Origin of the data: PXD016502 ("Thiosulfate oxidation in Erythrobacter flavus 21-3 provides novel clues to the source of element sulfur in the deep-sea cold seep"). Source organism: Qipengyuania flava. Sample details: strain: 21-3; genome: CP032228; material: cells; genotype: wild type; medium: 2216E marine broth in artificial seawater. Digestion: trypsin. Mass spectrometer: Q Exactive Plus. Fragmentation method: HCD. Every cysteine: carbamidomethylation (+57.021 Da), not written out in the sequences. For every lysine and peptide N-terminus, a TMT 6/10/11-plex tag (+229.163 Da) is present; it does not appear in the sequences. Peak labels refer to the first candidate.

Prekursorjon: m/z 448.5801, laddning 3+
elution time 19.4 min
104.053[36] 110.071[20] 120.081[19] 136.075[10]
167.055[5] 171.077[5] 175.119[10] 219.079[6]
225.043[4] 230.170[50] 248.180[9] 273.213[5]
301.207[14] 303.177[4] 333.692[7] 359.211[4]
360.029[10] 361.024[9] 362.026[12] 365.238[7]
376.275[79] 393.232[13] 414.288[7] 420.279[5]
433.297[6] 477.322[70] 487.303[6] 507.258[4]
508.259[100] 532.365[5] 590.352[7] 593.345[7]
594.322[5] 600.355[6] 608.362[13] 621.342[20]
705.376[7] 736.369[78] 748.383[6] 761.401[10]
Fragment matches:
  104.05 imm. M
  136.08 imm. Y
  230.17 intact tag
  365.24 a1
  376.28 y1
  393.23 b1
  477.32 y2
  508.26 b2
  590.35 y3-H2O
  593.35 a3
  608.36 y3
  621.34 b3
  705.38 y4-H2O
  736.37 b4
Peptide matches:
1) YDIDMTK	99%
Mods: only the fixed ones; Molecular formula: C54[13C]8H100N10[15N]2O18S; Theoretical neutral mass: 1342.7208 Da; Precursor error: -1.8 ppm; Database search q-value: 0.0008; Protein's organism: Qipengyuania flava; Observed mass: 1342.718 Da; Residues whose order the peaks leave open: none